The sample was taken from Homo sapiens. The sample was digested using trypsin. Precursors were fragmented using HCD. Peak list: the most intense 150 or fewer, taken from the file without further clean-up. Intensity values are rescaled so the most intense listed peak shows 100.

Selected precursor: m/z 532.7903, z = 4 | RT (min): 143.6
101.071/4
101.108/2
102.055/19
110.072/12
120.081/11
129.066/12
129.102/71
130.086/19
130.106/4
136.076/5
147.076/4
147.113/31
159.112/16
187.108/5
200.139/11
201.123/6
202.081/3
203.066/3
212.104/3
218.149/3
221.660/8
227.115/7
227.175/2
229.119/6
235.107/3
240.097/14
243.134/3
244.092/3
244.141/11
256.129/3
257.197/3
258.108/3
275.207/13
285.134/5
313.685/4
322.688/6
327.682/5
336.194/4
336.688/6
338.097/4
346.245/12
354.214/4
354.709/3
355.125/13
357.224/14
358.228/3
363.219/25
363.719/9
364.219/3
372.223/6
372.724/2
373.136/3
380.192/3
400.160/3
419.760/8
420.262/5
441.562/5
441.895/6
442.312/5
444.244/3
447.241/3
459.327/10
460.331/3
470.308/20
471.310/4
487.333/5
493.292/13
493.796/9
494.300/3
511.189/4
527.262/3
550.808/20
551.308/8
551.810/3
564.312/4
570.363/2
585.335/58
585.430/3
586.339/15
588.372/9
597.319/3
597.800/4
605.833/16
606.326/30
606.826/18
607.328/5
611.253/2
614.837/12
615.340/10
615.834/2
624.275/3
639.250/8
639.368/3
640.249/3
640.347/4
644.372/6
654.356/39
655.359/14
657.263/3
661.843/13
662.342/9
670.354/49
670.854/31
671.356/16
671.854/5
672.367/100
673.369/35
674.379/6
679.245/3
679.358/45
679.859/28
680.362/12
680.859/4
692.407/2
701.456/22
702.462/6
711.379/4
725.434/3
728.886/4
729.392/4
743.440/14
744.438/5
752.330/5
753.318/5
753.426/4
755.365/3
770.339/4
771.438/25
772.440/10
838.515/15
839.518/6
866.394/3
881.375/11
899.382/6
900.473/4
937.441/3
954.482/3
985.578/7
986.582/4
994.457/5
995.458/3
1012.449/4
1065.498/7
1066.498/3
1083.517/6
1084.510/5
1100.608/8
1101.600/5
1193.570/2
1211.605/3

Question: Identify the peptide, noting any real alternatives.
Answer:
* SRLLDSVEQDFHLEIAKK (99%)

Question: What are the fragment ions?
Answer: 672.367 b6, 129.102 y1-H2O, 585.335 b5, 670.354 y11-H2O++, 679.358 y11++, 654.356 b6-H2O, 673.369 b6 iso1, 670.854 y11-H2O++ iso1, 147.113 y1, 606.326 y10-NH3++, 679.859 y11++ iso1, 771.438 b7, 701.456 y6, 550.808 y9++, 470.308 b4, 130.086 y1-NH3, 102.055 Imm-E, 606.826 y10-NH3++ iso1, 605.833 y10-H2O++, 671.356 y11-H2O++ iso2, 159.112 internal SV-CO, 838.515 y7, 586.339 b5 iso1, 655.359 b6-H2O iso1, 743.440 a7, 240.097 internal EQ-H2O, 357.224 b3, 275.207 y2, 493.292 y8++, 355.125 internal EQD-H2O, 346.245 y3, 680.362 y11++ iso2, 110.072 Imm-H, 614.837 y10++, 244.141 b2, 200.139 internal AK, 120.081 Imm-F, 772.440 b7 iso1, 459.327 y4, 615.340 y10++ iso1, 588.372 y5, 493.796 y8++ iso1, 551.308 y9++ iso1, 1100.608 y9, 419.760 y7++, 227.115 b2-NH3, 985.578 y8, 702.462 y6 iso1, 839.518 y7 iso1, 644.372 a6, 336.688 b6++, 229.119 internal LD, 201.123 internal LD-CO, 744.438 a7 iso1, 327.682 b6-H2O++, 285.134 internal FH, 607.328 y10-NH3++ iso2, 442.312 a4, 671.854 y11-H2O++ iso3, 187.108 internal SV, 420.262 y7++ iso1, 101.071 Imm-Q, 753.426 b7-H2O, 471.310 b4 iso1, 729.392 y12++ iso1, 680.859 y11++ iso3, 986.582 y8 iso1, 728.886 y12++, 130.106 y1-H2O iso1, 900.473 b8, 400.160 internal DFH, 203.066 internal DS, 358.228 b3 iso1, 373.136 internal EQD, 258.108 internal EQ, 527.262 internal FHLE, 244.092 internal QD, 257.197 y2-H2O, 551.810 y9++ iso2, 243.134 internal LE, 380.192 internal HLE, 460.331 y4 iso1, 494.300 y8++ iso2, 101.108 Imm-K, 570.363 y5-H2O, 227.175 internal LL

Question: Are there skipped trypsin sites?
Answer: The chain stayed uncut after R2 and K17, which makes 2.

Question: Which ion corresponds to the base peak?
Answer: m/z 672.367, ion b6, the first 6 residues (SRLLDS), charge 1+.

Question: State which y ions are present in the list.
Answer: y1, y2, y3, y4, y5, y6, y7, y8, y9, y10, y11 and y12.